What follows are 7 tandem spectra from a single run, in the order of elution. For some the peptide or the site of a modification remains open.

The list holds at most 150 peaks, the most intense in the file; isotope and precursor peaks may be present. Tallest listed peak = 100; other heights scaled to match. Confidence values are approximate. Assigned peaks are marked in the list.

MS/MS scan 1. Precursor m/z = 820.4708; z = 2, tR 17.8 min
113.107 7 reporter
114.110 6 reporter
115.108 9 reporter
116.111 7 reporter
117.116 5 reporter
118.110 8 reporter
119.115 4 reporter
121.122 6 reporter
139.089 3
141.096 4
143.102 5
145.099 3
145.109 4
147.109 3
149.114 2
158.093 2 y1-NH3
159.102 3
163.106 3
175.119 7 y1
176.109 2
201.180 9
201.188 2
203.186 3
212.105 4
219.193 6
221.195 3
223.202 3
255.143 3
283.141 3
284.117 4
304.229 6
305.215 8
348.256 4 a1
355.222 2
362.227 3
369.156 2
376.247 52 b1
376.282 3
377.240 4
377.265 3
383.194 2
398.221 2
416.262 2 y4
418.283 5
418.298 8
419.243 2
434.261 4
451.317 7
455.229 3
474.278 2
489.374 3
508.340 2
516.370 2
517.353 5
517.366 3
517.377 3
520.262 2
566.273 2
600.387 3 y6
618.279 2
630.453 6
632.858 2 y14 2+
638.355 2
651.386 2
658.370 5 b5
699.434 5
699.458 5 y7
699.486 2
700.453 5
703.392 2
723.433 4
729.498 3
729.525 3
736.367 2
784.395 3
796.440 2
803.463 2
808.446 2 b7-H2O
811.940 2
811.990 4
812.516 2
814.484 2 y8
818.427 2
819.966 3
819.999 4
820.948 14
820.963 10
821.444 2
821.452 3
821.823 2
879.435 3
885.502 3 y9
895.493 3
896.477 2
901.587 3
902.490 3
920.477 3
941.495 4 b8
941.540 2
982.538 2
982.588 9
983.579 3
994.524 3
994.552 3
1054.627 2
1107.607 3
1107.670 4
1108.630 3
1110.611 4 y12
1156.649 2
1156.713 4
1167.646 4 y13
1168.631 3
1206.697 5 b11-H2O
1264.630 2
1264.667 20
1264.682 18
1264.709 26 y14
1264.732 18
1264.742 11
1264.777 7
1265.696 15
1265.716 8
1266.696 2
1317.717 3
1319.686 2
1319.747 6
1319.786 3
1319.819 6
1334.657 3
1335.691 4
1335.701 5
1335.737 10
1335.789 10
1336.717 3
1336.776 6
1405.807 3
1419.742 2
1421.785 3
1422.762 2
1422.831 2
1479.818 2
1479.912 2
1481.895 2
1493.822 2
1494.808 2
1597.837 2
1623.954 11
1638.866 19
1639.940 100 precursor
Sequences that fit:
  [iTRAQ8plex]-APGGAPAN[Deamidated]VAIAVAR (95%)
Formula: C65[13C]7H122N21[15N]O21

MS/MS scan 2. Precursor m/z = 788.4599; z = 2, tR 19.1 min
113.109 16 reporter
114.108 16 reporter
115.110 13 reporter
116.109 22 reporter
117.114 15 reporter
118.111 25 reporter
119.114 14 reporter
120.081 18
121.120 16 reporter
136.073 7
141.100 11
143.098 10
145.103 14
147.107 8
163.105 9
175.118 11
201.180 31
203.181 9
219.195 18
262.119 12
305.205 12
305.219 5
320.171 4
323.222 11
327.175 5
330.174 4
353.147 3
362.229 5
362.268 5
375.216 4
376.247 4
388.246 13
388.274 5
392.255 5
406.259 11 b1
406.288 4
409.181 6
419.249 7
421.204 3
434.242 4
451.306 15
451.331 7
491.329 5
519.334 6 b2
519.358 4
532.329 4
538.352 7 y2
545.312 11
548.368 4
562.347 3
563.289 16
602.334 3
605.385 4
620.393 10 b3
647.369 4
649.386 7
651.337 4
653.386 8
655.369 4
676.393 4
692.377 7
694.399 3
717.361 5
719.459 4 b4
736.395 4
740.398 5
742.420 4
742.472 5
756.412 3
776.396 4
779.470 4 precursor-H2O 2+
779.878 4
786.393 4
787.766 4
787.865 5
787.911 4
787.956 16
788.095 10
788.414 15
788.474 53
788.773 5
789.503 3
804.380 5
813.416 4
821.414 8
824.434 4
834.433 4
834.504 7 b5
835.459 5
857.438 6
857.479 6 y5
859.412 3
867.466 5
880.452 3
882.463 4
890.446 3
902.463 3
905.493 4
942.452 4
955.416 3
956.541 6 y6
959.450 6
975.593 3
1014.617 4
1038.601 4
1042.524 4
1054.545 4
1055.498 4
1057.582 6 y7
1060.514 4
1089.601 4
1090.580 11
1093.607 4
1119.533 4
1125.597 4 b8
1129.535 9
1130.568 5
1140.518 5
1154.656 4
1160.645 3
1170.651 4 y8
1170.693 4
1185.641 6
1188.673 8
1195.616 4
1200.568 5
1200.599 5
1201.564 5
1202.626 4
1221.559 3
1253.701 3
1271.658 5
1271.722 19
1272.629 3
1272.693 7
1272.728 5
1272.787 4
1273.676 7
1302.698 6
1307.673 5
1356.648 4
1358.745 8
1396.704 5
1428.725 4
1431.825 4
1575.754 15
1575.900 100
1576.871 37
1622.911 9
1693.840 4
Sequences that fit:
  [iTRAQ8plex]-TLTVN[Deamidated]GFSK[iTRAQ8plex] (60%)

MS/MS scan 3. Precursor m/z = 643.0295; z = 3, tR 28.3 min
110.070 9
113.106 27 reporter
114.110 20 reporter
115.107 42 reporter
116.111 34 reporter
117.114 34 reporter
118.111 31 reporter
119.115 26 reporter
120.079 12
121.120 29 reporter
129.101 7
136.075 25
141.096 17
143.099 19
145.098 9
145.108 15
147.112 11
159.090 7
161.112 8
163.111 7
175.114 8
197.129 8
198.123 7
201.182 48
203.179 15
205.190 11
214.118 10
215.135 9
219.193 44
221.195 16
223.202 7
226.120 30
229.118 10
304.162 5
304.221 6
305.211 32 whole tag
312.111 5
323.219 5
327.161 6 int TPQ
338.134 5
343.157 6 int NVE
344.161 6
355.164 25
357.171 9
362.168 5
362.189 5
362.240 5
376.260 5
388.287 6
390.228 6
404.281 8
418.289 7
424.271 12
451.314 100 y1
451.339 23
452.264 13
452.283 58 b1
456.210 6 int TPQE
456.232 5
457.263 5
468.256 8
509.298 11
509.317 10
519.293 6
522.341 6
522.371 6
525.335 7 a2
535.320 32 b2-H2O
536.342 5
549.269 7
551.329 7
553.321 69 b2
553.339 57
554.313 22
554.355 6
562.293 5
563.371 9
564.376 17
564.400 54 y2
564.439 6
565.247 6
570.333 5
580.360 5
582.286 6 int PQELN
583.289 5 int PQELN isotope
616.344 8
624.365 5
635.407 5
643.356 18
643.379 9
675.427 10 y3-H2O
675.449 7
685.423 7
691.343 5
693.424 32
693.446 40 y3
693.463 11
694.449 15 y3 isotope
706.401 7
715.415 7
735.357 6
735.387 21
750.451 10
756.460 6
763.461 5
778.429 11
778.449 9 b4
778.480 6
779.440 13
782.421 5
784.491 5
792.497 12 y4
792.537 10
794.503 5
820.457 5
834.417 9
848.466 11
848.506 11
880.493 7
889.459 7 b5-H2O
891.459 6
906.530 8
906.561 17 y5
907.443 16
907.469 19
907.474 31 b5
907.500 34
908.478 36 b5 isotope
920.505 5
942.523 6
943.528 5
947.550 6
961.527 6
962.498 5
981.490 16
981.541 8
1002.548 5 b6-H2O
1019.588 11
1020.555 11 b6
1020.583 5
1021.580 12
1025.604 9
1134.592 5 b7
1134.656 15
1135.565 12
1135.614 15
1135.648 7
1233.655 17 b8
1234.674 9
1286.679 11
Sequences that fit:
  [iTRAQ8plex]-FTPQELNVEIK[iTRAQ8plex] with an M+1 precursor (60%)
  [iTRAQ8plex]-FTPQELN[Deamidated]VEIK[iTRAQ8plex] (20%)
  [iTRAQ8plex]-FTPQ[Deamidated]ELNVEIK[iTRAQ8plex] (5%)

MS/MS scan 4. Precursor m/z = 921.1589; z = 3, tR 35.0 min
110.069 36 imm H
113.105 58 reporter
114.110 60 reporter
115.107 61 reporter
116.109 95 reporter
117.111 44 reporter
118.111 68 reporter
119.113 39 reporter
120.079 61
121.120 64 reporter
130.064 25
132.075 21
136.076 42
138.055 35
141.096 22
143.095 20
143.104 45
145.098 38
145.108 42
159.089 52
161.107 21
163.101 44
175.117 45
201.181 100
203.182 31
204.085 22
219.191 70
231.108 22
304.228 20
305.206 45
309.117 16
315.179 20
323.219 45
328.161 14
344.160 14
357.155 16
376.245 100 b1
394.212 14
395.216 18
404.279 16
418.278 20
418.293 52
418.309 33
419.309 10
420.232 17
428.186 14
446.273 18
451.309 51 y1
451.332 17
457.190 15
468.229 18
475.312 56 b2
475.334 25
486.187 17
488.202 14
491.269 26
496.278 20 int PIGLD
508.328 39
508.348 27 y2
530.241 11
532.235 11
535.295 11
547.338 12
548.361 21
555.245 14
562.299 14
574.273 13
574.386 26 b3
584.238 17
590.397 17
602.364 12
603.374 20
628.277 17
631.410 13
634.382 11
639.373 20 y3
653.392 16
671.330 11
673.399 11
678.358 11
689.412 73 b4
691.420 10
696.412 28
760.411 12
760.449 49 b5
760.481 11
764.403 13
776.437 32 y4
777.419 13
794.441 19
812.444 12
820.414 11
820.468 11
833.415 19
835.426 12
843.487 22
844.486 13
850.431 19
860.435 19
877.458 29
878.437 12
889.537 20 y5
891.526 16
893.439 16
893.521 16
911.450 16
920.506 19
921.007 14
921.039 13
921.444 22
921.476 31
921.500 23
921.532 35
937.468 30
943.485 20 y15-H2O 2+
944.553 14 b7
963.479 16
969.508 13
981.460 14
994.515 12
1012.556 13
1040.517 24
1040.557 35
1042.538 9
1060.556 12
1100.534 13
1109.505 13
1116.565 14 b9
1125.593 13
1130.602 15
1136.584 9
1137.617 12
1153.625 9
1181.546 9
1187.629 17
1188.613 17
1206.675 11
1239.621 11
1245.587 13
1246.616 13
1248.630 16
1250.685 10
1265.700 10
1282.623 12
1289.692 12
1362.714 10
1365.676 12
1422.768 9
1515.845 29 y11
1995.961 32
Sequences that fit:
  [iTRAQ8plex]-AVVDAPSGDEPIGLDMLHMGK[iTRAQ8plex] with an M+1 precursor (99%)
Formula: C106[13C]14H198N30[15N]2O37S2

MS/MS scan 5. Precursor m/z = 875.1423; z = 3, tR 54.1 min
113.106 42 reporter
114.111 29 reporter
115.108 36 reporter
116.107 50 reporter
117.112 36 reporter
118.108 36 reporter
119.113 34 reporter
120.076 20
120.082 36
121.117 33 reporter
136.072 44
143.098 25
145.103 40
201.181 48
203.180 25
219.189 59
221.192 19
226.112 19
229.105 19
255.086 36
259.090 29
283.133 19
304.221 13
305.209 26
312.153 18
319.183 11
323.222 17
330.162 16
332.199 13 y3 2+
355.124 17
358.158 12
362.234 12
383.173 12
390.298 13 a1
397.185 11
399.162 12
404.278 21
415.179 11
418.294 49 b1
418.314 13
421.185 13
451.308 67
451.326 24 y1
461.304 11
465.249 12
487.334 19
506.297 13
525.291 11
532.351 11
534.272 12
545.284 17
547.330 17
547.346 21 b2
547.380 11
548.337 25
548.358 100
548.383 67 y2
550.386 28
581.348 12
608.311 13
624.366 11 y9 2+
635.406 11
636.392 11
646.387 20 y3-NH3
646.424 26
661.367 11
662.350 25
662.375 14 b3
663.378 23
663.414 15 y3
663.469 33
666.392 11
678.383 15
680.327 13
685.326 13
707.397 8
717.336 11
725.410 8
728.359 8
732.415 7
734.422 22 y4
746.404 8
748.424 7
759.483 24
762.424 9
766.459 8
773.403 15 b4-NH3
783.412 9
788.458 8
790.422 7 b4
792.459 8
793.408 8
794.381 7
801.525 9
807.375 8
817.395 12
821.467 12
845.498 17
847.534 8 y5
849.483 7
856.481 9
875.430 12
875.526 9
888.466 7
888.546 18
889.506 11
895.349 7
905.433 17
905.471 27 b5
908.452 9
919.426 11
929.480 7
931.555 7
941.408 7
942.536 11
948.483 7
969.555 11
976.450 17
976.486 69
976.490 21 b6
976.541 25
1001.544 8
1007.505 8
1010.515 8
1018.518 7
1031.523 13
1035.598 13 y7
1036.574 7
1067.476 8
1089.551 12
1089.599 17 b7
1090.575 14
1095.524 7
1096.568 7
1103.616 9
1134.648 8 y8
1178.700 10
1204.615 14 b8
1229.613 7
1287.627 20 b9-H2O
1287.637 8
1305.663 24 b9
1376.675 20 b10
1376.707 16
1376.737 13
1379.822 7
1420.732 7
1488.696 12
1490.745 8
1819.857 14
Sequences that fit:
  [iTRAQ8plex]-LEN[Deamidated]QDAIDTAIVGMLADPK[iTRAQ8plex] (85%)
Formula: C100[13C]14H191N27[15N]2O38S

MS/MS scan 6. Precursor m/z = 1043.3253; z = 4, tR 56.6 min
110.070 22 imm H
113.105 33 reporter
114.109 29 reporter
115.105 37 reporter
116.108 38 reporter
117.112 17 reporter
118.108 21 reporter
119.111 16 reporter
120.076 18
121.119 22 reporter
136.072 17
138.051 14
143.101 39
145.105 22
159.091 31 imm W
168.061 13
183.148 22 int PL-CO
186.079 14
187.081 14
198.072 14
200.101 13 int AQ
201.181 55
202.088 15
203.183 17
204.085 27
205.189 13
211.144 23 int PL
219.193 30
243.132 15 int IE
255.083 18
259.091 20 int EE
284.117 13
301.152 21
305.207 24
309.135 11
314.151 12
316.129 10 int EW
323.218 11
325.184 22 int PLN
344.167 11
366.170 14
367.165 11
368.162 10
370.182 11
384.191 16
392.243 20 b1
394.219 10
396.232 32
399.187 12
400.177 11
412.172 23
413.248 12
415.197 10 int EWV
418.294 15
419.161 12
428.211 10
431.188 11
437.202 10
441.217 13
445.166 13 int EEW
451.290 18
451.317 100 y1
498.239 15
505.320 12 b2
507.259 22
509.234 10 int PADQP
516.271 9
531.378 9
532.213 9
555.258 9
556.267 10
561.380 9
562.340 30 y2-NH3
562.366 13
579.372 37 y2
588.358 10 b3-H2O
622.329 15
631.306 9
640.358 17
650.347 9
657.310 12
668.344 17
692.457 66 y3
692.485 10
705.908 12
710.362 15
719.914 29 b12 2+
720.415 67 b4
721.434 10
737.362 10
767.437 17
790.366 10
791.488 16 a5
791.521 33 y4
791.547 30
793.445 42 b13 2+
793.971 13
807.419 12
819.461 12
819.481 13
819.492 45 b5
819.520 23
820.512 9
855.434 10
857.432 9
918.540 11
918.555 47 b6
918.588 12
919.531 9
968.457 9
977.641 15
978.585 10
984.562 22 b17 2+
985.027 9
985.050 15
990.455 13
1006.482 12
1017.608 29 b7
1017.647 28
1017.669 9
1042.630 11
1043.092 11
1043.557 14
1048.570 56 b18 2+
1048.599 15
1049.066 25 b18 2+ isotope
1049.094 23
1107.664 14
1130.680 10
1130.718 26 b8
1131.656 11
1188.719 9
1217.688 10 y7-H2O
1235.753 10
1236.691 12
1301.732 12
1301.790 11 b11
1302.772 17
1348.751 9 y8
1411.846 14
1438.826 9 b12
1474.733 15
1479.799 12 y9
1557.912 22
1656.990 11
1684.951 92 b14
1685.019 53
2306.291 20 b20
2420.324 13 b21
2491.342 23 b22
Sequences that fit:
  [iTRAQ8plex]-SLTNVVVLGGGHFVPADQPLNAQAMIEEWVLQK[iTRAQ8plex] with an M+1 precursor (90%)
Formula: C175[13C]14H302N48[15N]2O53S

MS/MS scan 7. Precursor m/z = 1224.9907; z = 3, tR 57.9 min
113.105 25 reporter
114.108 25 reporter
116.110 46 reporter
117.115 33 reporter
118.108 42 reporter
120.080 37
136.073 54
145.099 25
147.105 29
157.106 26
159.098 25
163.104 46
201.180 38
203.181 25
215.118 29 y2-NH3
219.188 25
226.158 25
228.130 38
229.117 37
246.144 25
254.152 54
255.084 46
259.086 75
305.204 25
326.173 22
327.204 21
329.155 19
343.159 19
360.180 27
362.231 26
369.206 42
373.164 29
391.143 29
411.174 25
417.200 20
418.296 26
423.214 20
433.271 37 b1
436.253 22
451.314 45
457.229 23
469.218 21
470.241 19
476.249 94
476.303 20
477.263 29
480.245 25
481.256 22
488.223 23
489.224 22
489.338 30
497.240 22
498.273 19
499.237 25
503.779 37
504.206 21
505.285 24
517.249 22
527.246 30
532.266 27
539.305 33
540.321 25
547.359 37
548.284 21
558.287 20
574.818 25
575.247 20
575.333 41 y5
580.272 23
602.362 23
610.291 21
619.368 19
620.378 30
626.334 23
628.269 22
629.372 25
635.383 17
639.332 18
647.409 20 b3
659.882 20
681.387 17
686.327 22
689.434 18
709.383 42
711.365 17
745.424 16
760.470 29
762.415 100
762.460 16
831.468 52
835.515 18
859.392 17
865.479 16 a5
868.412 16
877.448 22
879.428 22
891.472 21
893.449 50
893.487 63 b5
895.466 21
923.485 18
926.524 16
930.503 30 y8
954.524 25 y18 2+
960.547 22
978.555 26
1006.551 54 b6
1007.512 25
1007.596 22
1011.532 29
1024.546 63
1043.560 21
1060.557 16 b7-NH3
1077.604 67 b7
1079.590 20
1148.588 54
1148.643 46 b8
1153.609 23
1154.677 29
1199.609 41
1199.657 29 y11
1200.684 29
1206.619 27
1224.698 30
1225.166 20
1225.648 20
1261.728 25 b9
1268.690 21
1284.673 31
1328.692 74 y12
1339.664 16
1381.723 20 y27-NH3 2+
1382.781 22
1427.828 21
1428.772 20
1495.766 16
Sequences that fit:
  [iTRAQ8plex]-QTIDMLAALGMSDIPGVVQVEPTAVQQVPFGR with an M+1 precursor (90%)
Formula: C155[13C]7H267N42[15N]O49S2

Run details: The sample was prepared from Arachis hypogaea. Conditions of this sample: run type: fraction series; material: shell; extract: high-pH reversed-phase peptide fraction; itraq channels: mixed treatment conditions. Protease used: trypsin. The instrument used was TripleTOF 5600.